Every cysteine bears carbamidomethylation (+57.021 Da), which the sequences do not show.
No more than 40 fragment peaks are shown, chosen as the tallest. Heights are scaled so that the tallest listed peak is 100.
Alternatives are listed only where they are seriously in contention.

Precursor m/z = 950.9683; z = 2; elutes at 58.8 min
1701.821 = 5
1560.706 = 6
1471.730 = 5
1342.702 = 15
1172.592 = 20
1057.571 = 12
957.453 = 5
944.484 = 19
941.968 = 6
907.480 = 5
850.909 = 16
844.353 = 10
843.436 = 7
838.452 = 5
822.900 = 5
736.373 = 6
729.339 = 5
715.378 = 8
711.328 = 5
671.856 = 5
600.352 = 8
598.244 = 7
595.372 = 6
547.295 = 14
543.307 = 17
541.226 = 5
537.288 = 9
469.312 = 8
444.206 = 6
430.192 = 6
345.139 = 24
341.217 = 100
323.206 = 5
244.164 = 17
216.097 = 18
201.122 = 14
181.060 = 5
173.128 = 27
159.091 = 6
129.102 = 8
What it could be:
1. SLGGDEGLDITQDMKPPK (confidence 99%)
Mods: none
Elemental formula: C80H133N21O30S
Calculated monoisotopic mass: 1899.9248 Da
Precursor error: -1.4 ppm
Share of listed intensity explained: 77%
Species: Homo sapiens
Neutral mass: 1899.922 Da
Stretches of unproven order: S1-L2, G3-D5, G7-L8, P17-K18
Peak labels:
* 244.164 = y(2)
* 341.217 = y(3)
* 469.312 = y(4)
* 600.352 = y(5)
* 715.378 = y(6)
* 843.436 = y(7)
* 944.484 = y(8)
* 1057.571 = y(9)
* 1172.592 = y(10)
* 1342.702 = y(12)
* 671.856 = y(12)^2
* 1471.730 = y(13)
* 736.373 = y(13)^2
* 850.909 = y(16)^2
* 201.122 = b(2)
* 430.192 = b(5)
* 729.339 = b(8)
* 957.453 = b(10)
* 1560.706 = b(15)
* 129.102 = y(1)-H2O
* 323.206 = y(3)-H2O
* 541.226 = b(6)-H2O
* 598.244 = b(7)-H2O
* 711.328 = b(8)-H2O
* 173.128 = a(2)
* 941.968 = precursor-H2O^2
* 345.139 = TQD internal

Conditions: organism=Homo sapiens. Sample details: extract: whole proteome; method: triplex SILAC (light/medium/heavy), basic reversed-phase fractionation, Q Exactive; silac mix: light lenalidomide 1 uM, medium lenalidomide 10 uM, heavy DMSO; fraction: 20. Enzyme used for proteolysis: trypsin. Method used for fragmentation: HCD.